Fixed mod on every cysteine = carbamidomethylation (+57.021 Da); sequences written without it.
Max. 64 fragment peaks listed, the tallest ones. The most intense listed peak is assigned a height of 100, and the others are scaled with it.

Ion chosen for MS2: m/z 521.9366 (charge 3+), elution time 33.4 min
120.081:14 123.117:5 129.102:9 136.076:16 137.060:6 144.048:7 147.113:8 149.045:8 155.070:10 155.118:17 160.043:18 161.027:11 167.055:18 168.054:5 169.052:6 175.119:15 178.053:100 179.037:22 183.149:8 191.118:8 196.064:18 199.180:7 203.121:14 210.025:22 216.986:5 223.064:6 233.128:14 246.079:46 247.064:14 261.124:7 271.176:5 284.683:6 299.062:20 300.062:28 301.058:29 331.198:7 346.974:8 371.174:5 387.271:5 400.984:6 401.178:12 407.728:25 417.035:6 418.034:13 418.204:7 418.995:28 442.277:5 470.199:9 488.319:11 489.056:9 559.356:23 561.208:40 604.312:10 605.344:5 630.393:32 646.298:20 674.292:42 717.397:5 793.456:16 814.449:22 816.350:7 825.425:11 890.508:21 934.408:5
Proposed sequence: REDCLPYAATVLR (confident)
Formula: C67H110N20O21S; Calculated mass: 1562.7875 Da; Error: +0.3 ppm; Intensity explained: 27%; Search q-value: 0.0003; Order not shown by the fragments: R1-D3, V11-L12
What each peak is:
120.081 14 unassigned
123.117 5 unassigned
129.102 9 unassigned
136.076 16 imm Y
137.060 6 unassigned
144.048 7 unassigned
147.113 8 unassigned
149.045 8 unassigned
155.070 10 unassigned
155.118 17 unassigned
160.043 18 unassigned
161.027 11 unassigned
167.055 18 unassigned
168.054 5 unassigned
169.052 6 unassigned
175.119 15 y1
178.053 100 unassigned
179.037 22 unassigned
183.149 8 unassigned
191.118 8 unassigned
196.064 18 unassigned
199.180 7 unassigned
203.121 14 unassigned
210.025 22 unassigned
216.986 5 unassigned
223.064 6 unassigned
233.128 14 unassigned
246.079 46 unassigned
247.064 14 unassigned
261.124 7 unassigned
271.176 5 y2-NH3
284.683 6 unassigned
299.062 20 unassigned
300.062 28 unassigned
301.058 29 unassigned
331.198 7 unassigned
346.974 8 unassigned
371.174 5 internal CLP
387.271 5 y3
400.984 6 unassigned
401.178 12 b3
407.728 25 unassigned
417.035 6 unassigned
418.034 13 unassigned
418.204 7 unassigned
418.995 28 unassigned
442.277 5 unassigned
470.199 9 unassigned
488.319 11 y4
489.056 9 unassigned
559.356 23 y5
561.208 40 b4
604.312 10 unassigned
605.344 5 unassigned
630.393 32 y6
646.298 20 a5
674.292 42 b5
717.397 5 unassigned
793.456 16 y7
814.449 22 unassigned
816.350 7 unassigned
825.425 11 unassigned
890.508 21 y8
934.408 5 b7
Apparently also in the isolation window: VMPICLPSK (2+, m/z 522.78): 147.113 y1; 331.198 y3; 604.312 y5; 717.397 y6; 814.449 y7

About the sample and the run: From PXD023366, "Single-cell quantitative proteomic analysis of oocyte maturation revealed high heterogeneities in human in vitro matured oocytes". The sample was obtained from Homo sapiens. The sample: material: oocyte (single cell); time: metaphase II; treatment: in vitro maturation. Proteolytic enzyme: trypsin. Data were collected with HCD fragmentation on Q Exactive HF.